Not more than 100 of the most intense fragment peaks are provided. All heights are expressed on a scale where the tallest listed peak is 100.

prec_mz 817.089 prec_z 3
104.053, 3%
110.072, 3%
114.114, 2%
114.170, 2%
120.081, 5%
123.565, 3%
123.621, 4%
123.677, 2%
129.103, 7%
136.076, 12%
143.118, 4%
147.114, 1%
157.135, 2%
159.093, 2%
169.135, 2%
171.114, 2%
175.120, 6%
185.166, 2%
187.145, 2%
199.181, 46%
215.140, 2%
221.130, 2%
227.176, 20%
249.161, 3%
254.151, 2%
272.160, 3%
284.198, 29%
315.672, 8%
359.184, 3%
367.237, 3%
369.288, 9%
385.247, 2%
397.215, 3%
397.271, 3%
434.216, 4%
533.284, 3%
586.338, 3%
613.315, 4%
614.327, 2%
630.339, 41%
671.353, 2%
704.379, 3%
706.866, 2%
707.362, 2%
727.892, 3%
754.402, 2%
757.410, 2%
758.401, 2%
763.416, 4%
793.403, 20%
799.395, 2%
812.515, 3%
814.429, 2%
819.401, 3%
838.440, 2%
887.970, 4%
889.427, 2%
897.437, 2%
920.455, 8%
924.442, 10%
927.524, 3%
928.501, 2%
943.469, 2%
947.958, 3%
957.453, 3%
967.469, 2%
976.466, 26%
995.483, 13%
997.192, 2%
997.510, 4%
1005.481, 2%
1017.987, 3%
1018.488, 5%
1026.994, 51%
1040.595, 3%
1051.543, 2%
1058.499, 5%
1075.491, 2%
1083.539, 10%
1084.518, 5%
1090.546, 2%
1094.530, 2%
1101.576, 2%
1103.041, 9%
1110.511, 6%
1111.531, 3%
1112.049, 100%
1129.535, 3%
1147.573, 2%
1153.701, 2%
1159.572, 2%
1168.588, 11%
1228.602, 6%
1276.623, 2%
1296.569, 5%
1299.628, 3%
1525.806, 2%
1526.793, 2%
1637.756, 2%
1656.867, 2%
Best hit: LLGLTGTRPMIGEDAMYPVGW(ox)R, confident
Molecular formula: C109H173N29O31S2
Backbone bonds with an ion: 18 of 21
Protein: Iron-sulfur cluster carrier protein (DVU_2109, Q72A88)
Location: 122-143
Observed mass: 2448.245 Da
Residues the ladder does not order: P9-M10, G12-E13, G20-W21
Marked peaks:
104.05: imm(M)
136.08: imm(Y)
143.12: internal-LG-CO
159.09: imm(W)
171.11: internal-LG
175.12: y1
187.15: internal-LT-CO
199.18: a2
215.14: internal-LT
227.18: b2
254.15: internal-PVG
272.16: internal-GLT
284.20: b3
315.67: y5++
359.18: y2-H2O
385.25: internal-LGLT
434.22: y3
533.28: y4
613.32: y5-NH3
630.34: y5
727.89: b14++
754.40: b15-H2O++
763.42: b15++
793.40: y6
812.52: b8
897.44: y15++
924.44: y7
947.96: y16++
967.47: y17-H2O++
976.47: y17++
995.48: y8
1017.99: y18-H2O++
1018.49: y18-NH3++
1026.99: y18++
1040.60: b10
1083.54: y19++
1103.04: y20-H2O++
1110.51: y9
1112.05: y20++
1153.70: b11
1159.57: y21-H2O++
1168.59: y21++
1296.57: y11
1525.81: b15
1637.76: y14
1656.87: b16

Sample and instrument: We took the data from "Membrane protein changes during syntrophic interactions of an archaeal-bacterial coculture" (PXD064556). Organisms in this study: Nitratidesulfovibrio vulgaris str. Hildenborough and Methanococcus maripaludis S2. Recorded for this sample: material: whole cells; medium: CCMA medium, anaerobic, 37 °C; time: stationary phase. Protein cleavage by trypsin. The peptide ions were fragmented by HCD; the mass spectrometer was Orbitrap Exploris 480.